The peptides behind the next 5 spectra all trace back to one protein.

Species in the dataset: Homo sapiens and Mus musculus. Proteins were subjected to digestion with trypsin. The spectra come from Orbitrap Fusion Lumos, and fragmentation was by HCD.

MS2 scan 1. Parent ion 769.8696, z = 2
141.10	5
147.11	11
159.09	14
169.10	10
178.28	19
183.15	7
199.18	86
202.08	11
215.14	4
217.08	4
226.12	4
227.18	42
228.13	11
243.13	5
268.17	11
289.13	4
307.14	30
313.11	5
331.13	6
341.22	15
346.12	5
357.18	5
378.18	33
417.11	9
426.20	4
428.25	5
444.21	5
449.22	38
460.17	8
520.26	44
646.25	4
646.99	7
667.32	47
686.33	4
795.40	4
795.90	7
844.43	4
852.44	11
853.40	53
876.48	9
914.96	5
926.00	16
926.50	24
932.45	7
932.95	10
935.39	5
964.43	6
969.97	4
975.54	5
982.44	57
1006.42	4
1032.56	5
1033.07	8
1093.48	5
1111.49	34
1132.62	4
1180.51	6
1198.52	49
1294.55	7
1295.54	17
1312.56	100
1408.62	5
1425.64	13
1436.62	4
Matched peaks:
* 147.11 = y(1) +K
* 307.14 = y(2) +C[+57.0215]
* 378.18 = y(3) +A
* 449.22 = y(4) +A
* 520.26 = y(5) +A
* 667.32 = y(6) +F
* 853.40 = y(7) +W
* 982.44 = y(8) +E
* 1111.49 = y(9) +E
* 1198.52 = y(10) +S
* 1312.56 = y(11) +N
* 1425.64 = y(12) +L
* 227.18 = b(2) +IL
* 341.22 = b(3) +N
* 428.25 = b(4) +S
* 686.33 = b(6) +EE
* 289.13 = y(2)-H2O
* 964.43 = y(8)-H2O
* 1093.48 = y(9)-H2O
* 1180.51 = y(10)-H2O
* 1294.55 = y(11)-H2O
* 1295.54 = y(11)-NH3
* 1408.62 = y(12)-NH3
* 199.18 = a(2)
* 202.08 = int(NS)
* 217.08 = int(SE)
* 228.13 = int(LN)
* 313.11 = int(NSE-H2O)
* 331.13 = int(NSE)
* 346.12 = int(SEE)
* 444.21 = int(LNSE)
* 460.17 = int(NSEE)
* 159.09 = immonium W
Candidates, best first: {"ILNSEEWFAAAC[+57.0215]K": "firm, 99%"}

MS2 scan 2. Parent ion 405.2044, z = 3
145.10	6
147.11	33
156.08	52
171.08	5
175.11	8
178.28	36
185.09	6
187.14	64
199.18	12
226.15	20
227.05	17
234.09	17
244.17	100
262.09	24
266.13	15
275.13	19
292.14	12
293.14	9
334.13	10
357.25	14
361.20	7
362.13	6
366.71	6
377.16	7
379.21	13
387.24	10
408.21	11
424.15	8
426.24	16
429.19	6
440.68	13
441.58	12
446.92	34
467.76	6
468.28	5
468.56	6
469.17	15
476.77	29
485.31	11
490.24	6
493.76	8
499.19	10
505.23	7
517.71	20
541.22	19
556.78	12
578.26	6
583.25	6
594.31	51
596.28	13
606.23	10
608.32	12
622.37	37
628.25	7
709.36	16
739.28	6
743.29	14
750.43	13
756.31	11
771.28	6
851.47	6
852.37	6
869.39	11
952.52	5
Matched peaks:
* 147.11 = y(1) +K
* 244.17 = y(2) +P
* 357.25 = y(3) +L
* 485.31 = y(4) +Q
* 622.37 = y(5) +H
* 750.43 = y(6) +Q
* 851.47 = y(7) +T
* 426.24 = y(7)++
* 952.52 = y(8) +T
* 476.77 = y(8)++
* 556.78 = y(9)++ +C[+57.0215]
* 262.09 = b(2) +TC[+57.0215]
* 429.19 = b(7)++
* 226.15 = y(2)-H2O
* 468.28 = y(4)-NH3
* 467.76 = y(8)-H2O++
* 234.09 = a(2)
* 379.21 = int(HQL)
Candidates, best first: {"TC[+57.0215]TTQHQLPK": "firm, 99%"}

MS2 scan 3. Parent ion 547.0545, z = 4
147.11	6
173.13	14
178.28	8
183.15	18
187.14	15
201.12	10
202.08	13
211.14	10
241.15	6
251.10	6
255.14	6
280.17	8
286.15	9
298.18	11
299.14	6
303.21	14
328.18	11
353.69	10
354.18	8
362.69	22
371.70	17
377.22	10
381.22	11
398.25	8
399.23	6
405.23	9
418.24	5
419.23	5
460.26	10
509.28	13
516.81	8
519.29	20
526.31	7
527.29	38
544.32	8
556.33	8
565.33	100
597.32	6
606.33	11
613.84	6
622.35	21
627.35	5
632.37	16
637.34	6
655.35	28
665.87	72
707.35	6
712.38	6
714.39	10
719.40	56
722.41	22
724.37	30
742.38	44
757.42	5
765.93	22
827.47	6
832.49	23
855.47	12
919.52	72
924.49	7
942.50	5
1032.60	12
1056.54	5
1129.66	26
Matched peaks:
* 147.11 = y(1) +K
* 303.21 = y(2) +R
* 418.24 = y(3) +D
* 519.29 = y(4) +T
* 632.37 = y(5) +L
* 719.40 = y(6) +S
* 832.49 = y(7) +I
* 919.52 = y(8) +S
* 460.26 = y(8)++
* 1032.60 = y(9) +L
* 516.81 = y(9)++
* 1129.66 = y(10) +P
* 565.33 = y(10)++
* 377.22 = y(10)+++
* 622.35 = y(11)++ +N
* 665.87 = y(12)++ +S
* 722.41 = y(13)++ +L
* 765.93 = y(14)++ +S
* 286.15 = b(2) +ER
* 399.23 = b(3) +I
* 527.29 = b(4) +Q
* 655.35 = b(5) +Q
* 328.18 = b(5)++
* 742.38 = b(6) +S
* 371.70 = b(6)++
* 855.47 = b(7) +L
* 942.50 = b(8) +S
* 1056.54 = b(9) +N
* 556.33 = y(10)-H2O++
* 613.84 = y(11)-NH3++
* 757.42 = y(14)-NH3++
* 381.22 = b(3)-H2O
* 509.28 = b(4)-H2O
* 255.14 = b(4)-H2O++
* 637.34 = b(5)-H2O
* 724.37 = b(6)-H2O
* 362.69 = b(6)-H2O++
* 419.23 = b(7)-H2O++
* 924.49 = b(8)-H2O
* 627.35 = a(5)
* 714.39 = a(6)
* 173.13 = int(SL-CO)
* 183.15 = int(PL-CO)
* 201.12 = int(SL)
* 202.08 = int(SN)
* 211.14 = int(PL)
* 280.17 = int(PLS-H2O)
* 298.18 = int(PLS)
* 299.14 = int(SNP)
* 398.25 = int(RIQ)
* 526.31 = int(RIQQ)
Candidates, best first: {"ERIQQSLSNPLSISLTDRK": "firm, 99%"}

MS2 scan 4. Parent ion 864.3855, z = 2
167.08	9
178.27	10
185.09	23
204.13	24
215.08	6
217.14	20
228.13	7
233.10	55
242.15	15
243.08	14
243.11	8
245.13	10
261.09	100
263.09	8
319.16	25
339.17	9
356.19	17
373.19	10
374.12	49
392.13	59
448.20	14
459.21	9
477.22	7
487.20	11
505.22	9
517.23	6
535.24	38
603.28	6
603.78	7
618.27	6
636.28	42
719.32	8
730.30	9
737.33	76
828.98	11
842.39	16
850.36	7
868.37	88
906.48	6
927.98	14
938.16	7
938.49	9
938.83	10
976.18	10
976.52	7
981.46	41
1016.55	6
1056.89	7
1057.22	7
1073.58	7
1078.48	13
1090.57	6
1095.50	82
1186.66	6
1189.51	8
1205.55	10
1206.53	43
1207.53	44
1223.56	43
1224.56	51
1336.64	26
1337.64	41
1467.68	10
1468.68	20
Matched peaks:
* 204.13 = y(2) +GK
* 319.16 = y(3) +D
* 448.20 = y(4) +E
* 535.24 = y(5) +S
* 636.28 = y(6) +T
* 737.33 = y(7) +T
* 868.37 = y(8) +M
* 981.46 = y(9) +L
* 1095.50 = y(10) +N
* 1223.56 = y(11) +Q
* 1336.64 = y(12) +L
* 1467.68 = y(13) +M
* 261.09 = b(2) +EM
* 392.13 = b(3) +M
* 505.22 = b(4) +L
* 517.23 = y(5)-H2O
* 618.27 = y(6)-H2O
* 719.32 = y(7)-H2O
* 850.36 = y(8)-H2O
* 1078.48 = y(10)-NH3
* 1205.55 = y(11)-H2O
* 1206.53 = y(11)-NH3
* 603.28 = y(11)-H2O++
* 243.08 = b(2)-H2O
* 374.12 = b(3)-H2O
* 487.20 = b(4)-H2O
* 730.30 = b(6)-NH3
* 842.39 = b(7)-H2O
* 233.10 = a(2)
* 477.22 = a(4)
* 217.14 = int(ML-CO)
* 228.13 = int(NL)
* 242.15 = int(LQ)
* 243.11 = int(QN)
* 245.13 = int(ML)
* 263.09 = int(MM)
* 356.19 = int(LQN)
* 373.19 = int(MLQ)
* 603.78 = y(11)-H2O++ iso1
* 1207.53 = y(11)-NH3 iso1
* 1224.56 = y(11) iso1
* 1337.64 = y(12) iso1
Candidates, best first: {"EMMLQNLMTTSEDGK": "firm, 99%"}

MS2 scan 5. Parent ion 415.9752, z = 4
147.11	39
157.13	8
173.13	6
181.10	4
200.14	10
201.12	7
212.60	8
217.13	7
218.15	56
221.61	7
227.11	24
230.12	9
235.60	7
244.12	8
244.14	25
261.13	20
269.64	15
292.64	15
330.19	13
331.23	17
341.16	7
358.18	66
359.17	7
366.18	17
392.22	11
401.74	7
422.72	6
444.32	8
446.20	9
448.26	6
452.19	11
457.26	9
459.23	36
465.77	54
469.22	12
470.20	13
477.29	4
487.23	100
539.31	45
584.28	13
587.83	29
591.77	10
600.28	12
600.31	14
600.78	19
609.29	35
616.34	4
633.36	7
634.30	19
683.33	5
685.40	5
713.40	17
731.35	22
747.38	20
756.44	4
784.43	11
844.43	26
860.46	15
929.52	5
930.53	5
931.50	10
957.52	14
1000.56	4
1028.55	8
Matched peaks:
* 147.11 = y(1) +K
* 218.15 = y(2) +A
* 331.23 = y(3) +I
* 444.32 = y(4) +I
* 401.74 = y(7)++ +RSD
* 465.77 = y(8)++ +Q
* 539.31 = y(9)++ +F
* 587.83 = y(10)++ +P
* 392.22 = y(10)+++
* 244.14 = b(2) +SR
* 358.18 = b(3) +N
* 487.23 = b(4) +E
* 244.12 = b(4)++
* 584.28 = b(5) +P
* 292.64 = b(5)++
* 731.35 = b(6) +F
* 366.18 = b(6)++
* 609.29 = b(10)++
* 200.14 = y(2)-H2O
* 201.12 = y(2)-NH3
* 457.26 = y(8)-NH3++
* 227.11 = b(2)-NH3
* 341.16 = b(3)-NH3
* 469.22 = b(4)-H2O
* 470.20 = b(4)-NH3
* 235.60 = b(4)-NH3++
* 600.28 = b(10)-H2O++
* 330.19 = a(3)
* 459.23 = a(4)
* 359.17 = int(RSD)
Candidates, best first: {"SRNEPFQRSDIIAK": "firm, 99%"}

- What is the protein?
  Outer kinetochore KNL1 complex subunit KNL1 (KNL1, Q8NG31, Homo sapiens).